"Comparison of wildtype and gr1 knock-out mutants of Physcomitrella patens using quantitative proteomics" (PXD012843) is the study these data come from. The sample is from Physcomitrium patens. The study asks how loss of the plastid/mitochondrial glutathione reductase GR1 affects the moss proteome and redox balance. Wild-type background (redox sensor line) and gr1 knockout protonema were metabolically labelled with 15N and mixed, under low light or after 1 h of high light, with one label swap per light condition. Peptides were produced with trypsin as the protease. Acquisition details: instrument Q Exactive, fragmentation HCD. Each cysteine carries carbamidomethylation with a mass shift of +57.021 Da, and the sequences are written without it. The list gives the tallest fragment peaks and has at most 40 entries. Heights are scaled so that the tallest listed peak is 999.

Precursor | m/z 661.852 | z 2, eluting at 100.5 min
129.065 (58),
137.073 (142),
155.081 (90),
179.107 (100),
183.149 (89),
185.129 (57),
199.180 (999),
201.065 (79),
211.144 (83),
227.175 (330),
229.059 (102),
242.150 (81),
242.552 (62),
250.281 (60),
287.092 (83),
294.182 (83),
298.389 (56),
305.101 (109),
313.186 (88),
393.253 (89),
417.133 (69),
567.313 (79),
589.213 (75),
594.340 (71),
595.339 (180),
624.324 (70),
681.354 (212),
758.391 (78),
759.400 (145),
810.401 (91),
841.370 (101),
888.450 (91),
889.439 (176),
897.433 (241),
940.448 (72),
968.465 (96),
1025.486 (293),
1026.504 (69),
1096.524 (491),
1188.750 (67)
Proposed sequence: LIAGASEGGSSVFK [0.99]
Mods: none; Formula: C58H95N15O20; Theoretical neutral mass: 1321.6878 Da; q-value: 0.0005; Protein: aspartate--tRNA ligase (LOC112274283, A0A7I4C6V1); Position in protein: 276-289; Species: Physcomitrium patens; Neutral mass: 1321.689 Da; Residues whose order the peaks leave open: F13-K14
Interpreted peaks:
int. AG 129.07
int. IA 185.13
a2 199.18
b2 227.18
int. IAG 242.15
y2 294.18
int. IAGA 313.19
y3 393.25
y5 567.31
y7 681.35
y8 810.40
y9 897.43
y10 968.47
y11 1025.49
y12 1096.52